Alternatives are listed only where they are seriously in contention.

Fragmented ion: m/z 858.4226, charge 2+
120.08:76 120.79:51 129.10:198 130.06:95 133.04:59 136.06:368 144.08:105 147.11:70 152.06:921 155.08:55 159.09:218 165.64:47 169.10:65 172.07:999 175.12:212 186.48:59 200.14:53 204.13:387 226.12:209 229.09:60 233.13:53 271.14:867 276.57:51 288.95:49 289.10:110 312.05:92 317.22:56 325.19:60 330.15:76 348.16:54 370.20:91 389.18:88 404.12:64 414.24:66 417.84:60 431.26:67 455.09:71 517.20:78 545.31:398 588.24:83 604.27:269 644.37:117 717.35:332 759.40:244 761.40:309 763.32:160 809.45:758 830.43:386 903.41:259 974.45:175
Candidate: (+43.01)-QVVDC(+57.02)QLADVNNIGK (confidence 0.90)
PTMs: carbamylation on the N-terminus and carbamidomethylation on C5
Formula: C70H118N22O26S
Calculated mass: 1714.8308 Da
Error: -0.1 ppm
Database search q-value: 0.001
From protein: Cytosol aminopeptidase (LAP3, P28838)
Protein positions: 441-455
Organism: Homo sapiens
Residues the ladder does not order: D4-L7
Interpreted peaks: y1-H2O 129.10, C(cam) immonium 133.04, a1 144.08, y1 147.11, b1 172.07, y2 204.13, b2 271.14, y3 317.22, b3 370.20, internal-DC(+57.02)Q 404.12, y4-NH3 414.24, y4 431.26, internal-DC(+57.02)QL 517.20, y5 545.31, y6 644.37, y7 759.40, y8 830.43

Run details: The sample material stems from Homo sapiens. Experimental condition: material: cancer cell line. The proteins were cleaved with trypsin. What were the spectra measured on? Q Exactive Plus.